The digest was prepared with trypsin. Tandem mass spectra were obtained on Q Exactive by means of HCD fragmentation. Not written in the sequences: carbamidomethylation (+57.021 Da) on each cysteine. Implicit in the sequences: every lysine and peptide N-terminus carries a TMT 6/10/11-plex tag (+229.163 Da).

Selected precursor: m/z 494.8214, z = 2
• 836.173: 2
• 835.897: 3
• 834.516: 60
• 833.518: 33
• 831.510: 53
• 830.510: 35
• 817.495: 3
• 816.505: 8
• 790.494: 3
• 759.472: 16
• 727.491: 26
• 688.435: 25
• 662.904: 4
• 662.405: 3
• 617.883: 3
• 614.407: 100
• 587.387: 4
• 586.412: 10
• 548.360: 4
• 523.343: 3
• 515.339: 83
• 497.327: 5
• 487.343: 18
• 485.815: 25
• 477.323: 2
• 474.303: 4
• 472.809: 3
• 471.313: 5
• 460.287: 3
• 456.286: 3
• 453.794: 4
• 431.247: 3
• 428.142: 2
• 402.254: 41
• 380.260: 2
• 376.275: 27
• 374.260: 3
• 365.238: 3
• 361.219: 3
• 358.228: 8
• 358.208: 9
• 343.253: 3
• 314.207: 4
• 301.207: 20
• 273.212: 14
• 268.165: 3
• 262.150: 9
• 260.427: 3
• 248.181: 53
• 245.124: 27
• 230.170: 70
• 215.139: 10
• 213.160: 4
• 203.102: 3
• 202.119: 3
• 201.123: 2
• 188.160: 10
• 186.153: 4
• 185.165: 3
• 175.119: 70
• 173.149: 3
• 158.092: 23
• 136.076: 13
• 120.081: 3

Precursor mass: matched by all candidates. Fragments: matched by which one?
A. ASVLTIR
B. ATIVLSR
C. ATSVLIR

B = ATIVLSR.

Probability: 99%
Peak identities:
175.12  y1
262.15  y2
474.30  y4
587.39  y5
688.44  y6
301.21  b1
402.25  b2
515.34  b3
614.41  b4
727.49  b5
158.09  y1-NH3
245.12  y2-NH3
358.21  y3-NH3
497.33  b3-H2O
273.21  a1
374.26  a2
487.34  a3
586.41  a4
485.82  p-H2O^2
185.17  internal IV-CO
201.12  internal LS
213.16  internal IV
215.14  internal TI
314.21  internal TIV
230.17  intact tag